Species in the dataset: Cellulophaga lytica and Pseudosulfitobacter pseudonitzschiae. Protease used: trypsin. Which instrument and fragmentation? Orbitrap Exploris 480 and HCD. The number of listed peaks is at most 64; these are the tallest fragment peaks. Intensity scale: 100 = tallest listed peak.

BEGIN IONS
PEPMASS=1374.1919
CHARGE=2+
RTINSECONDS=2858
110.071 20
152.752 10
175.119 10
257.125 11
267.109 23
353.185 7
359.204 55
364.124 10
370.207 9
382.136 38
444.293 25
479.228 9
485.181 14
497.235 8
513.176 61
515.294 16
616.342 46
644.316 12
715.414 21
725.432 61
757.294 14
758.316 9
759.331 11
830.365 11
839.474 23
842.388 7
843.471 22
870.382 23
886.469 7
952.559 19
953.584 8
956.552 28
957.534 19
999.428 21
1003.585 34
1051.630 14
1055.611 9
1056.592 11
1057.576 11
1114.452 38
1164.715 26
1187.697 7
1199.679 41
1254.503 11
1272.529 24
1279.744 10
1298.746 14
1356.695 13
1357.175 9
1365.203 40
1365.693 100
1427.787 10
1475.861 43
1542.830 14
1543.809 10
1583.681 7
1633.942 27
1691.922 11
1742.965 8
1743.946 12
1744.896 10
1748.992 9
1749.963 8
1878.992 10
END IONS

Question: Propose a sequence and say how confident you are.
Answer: HEDMPFLEDGTPVDIVLNPLGVPSR
Estimated probability: 0.99

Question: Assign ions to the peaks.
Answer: 110.071: imm H, 175.119: y1, 267.109: b2, 359.204: y3, 364.124: b3-H2O, 382.136: b3, 485.181: a4, 513.176: b4, 515.294: y5, 725.432: y7, 757.294: b6, 839.474: y8, 842.388: a7, 870.382: b7, 952.559: y9, 999.428: b8, 1051.630: y10, 1114.452: b9, 1164.715: y11, 1254.503: b11-H2O, 1272.529: b11, 1279.744: y12, 1475.861: y14, 1583.681: b14, 1633.942: y16
Probable second peptide in the scan: QQLSGFDASASLDEVGSVLQVGDGIVR/2 at m/z 1374.20, with 257.125: b2, 370.207: b3, 444.293: y4, 616.342: y6, 715.414: y7, 843.471: y8, 956.552: y9, 1199.679: y12, 1298.746: y13, 1427.787: y14